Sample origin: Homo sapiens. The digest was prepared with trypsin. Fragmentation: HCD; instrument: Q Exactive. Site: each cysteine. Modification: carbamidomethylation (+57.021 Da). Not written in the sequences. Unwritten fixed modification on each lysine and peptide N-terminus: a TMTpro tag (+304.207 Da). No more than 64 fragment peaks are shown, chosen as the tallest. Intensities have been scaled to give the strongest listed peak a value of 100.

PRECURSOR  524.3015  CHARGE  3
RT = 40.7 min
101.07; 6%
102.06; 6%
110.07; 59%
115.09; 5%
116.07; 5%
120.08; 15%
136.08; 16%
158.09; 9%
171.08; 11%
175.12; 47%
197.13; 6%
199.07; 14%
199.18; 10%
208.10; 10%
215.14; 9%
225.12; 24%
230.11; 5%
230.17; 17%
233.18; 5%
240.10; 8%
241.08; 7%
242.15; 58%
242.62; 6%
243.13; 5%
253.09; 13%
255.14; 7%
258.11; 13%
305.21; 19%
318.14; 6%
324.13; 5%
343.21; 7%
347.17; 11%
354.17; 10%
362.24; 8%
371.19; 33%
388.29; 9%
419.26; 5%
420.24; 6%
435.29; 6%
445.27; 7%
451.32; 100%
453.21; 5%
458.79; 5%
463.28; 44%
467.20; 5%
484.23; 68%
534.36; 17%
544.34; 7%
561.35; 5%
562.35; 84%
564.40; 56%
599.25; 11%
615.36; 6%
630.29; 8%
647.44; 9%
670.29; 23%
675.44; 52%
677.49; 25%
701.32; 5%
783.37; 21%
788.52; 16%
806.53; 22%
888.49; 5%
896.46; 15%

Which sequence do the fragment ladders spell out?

A precursor at m/z 524.3015 with charge 3+ means a neutral mass of 1569.883 Da.

y ladder (C-terminus first), start = water + proton (19.018):
y1 175.12: +156.10 = R
y3 347.17: +172.05 = tentatively D + G, order unknown
y4 484.23: +137.06 = H
y5 599.25: +115.02 = a gap consistent with D
y6 670.29: +71.04 = A
y7 783.37: +113.08 = L/I
y8 896.46: +113.09 = L/I
Intact peptide (MH+) less the final y ion: 674.43 = unidentified residues

For the b series, read from the N-terminus and start from a proton (1.007):
b1 362.24: +361.23 = G with the terminal +304.21
b2 463.28: +101.04 = T
b3 562.35: +99.07 = V
b4 675.44: +113.09 = L/I
b5 788.52: +113.08 = L/I

Together the steps give GTVLLLA[115.02]H[172.05]R, with each open stretch written as its mass. Each L may be isoleucine.

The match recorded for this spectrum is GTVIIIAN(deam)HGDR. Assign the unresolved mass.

N(deam) accounts for the 115.02 gap (calc. 115.027).
GD accounts for the 172.05 gap (calc. 172.048).
Calculated mass 1569.880 Da; observed 1569.883 Da.

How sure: 99%
Peak assignments: Imm-H = 110.07, y1-NH3 = 158.09, y1 = 175.12, y4++ = 242.62, int(N(deam)H) = 253.09, tag ion = 305.21, int(AN(deam)H) = 324.13, y3 = 347.17, b1 = 362.24, a2 = 435.29, b2-H2O = 445.27, b2 = 463.28, y4-NH3 = 467.20, y4 = 484.23, a3 = 534.36, b3-H2O = 544.34, b3 = 562.35, y5 = 599.25, a4 = 647.44, y6 = 670.29, b4 = 675.44, y7 = 783.37, b5 = 788.52, y8 = 896.46